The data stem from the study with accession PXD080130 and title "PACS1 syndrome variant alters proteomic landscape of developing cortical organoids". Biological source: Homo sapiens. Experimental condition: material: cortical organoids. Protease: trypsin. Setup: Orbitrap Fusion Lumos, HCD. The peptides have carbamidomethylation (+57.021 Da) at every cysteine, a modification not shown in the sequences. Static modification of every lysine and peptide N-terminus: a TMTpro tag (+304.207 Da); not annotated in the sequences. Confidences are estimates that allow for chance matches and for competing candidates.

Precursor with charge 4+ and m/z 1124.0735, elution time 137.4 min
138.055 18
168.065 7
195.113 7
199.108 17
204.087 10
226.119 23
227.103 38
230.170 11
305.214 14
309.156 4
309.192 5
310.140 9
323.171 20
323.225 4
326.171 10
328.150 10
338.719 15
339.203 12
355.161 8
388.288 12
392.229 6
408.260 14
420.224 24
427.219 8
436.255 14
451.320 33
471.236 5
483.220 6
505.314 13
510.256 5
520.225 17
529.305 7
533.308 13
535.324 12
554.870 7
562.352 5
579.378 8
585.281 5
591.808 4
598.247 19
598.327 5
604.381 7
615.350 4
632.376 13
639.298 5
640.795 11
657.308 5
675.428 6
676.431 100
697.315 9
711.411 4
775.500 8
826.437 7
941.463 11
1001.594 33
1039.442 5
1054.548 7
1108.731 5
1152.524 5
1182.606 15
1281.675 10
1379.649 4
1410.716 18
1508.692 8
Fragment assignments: 451.320 y1 +K | 579.378 y2 +Q | 676.431 y3 +P | 338.719 y3++ | 775.500 y4 +V | 1001.594 y6 +PE | 529.305 b2 +SH | 1039.442 b6 | 520.225 b6++ | 1152.524 b7 +L | 640.795 b8++ +Q | 1379.649 b9 +V | 1508.692 b10 +E | 562.352 y2-NH3 | 598.327 b3-H3PO4 | 711.411 b4-H3PO4 | 826.437 b5-H3PO4 | 941.463 b6-H3PO4 | 471.236 b6-H3PO4++ | 1054.548 b7-H3PO4 | 1182.606 b8-H3PO4 | 591.808 b8-H3PO4++ | 1281.675 b9-H3PO4 | 1410.716 b10-H3PO4 | 195.113 internal PP | 199.108 internal PT | 226.119 internal PQ | 227.103 internal EP | 310.140 internal PTE-H2O | 323.171 internal PPQ | 326.171 internal VEP | 328.150 internal PTE | 339.203 internal PQI | 355.161 internal EPGA | 420.224 internal PPPQ | 427.219 internal VPTE | 436.255 internal PPQI | 483.220 internal PGAEQ | 533.308 internal PPPQI | 535.324 internal PPQIV | 598.247 internal PGAEQD | 632.376 internal PPPQIV | 657.308 internal PTEVTE | 305.214 cleaved tag
Putative peptide: SHS[Phospho]LDDLQVEPGAEQDVPTEVTEPPPQIVPEVPQK 90%
Elemental formula: C182[13C]14H313N44[15N]4O69P
Monoisotopic mass: 4492.2548 Da
Error: +2.3 ppm
Intensity explained: 80%
Bond coverage: 11 of 34
Species: Homo sapiens
Stretches of unproven order: S1-H2, S3-D6, P11-V29, P30-E31